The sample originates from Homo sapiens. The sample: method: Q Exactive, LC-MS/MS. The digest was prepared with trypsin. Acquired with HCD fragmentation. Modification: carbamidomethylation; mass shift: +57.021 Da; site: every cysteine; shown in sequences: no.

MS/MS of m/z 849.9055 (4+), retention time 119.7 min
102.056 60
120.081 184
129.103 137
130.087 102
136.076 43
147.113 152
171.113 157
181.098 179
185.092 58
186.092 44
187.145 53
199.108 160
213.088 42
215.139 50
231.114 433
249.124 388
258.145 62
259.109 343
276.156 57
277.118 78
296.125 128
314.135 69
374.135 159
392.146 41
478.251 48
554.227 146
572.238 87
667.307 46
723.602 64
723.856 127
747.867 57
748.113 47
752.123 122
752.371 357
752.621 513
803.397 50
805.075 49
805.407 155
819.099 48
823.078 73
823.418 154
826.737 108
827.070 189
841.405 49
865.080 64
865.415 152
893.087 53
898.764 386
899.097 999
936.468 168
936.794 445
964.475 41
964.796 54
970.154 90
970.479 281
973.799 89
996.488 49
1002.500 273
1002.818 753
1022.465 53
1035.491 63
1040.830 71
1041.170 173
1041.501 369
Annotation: 147.11 is y1 | 276.16 is y2 | 478.25 is y4 | 1022.47 is y9 | 826.74 is y22^3 | 865.08 is y23^3 | 898.76 is y24^3 | 936.47 is y25^3 | 970.15 is y26^3 | 1002.50 is y27^3 | 752.12 is y27^4 | 1040.83 is y28^3 | 277.12 is b2 | 392.15 is b3 | 973.80 is b26^3 | 1041.17 is b28^3 | 129.10 is y1-H2O | 130.09 is y1-NH3 | 258.15 is y2-H2O | 231.11 is y4-NH3^2 | 259.11 is b2-H2O | 374.14 is b3-H2O | 572.24 is b5-H2O | 102.06 is a1 | 249.12 is a2 | 296.13 is int. DPT-H2O | 314.14 is int. DPT | 120.08 is immonium F | 752.37 is y27^4+i | 752.62 is y27^4+2i | 827.07 is y22^3+i | 865.42 is y23^3+i | 899.10 is y24^3+i | 1041.50 is b28^3+i
Call: EFDPTITDASLSLPSRRMQNDTAENETTEK (high)
Modifications: none; Formula: C140H226N40O56S; Precursor error: +4.2 ppm; Protein: Caldesmon (CALD1, Q05682); Position in protein: 120-149; Protein's organism: Homo sapiens; Precursor neutral mass: 3395.593 Da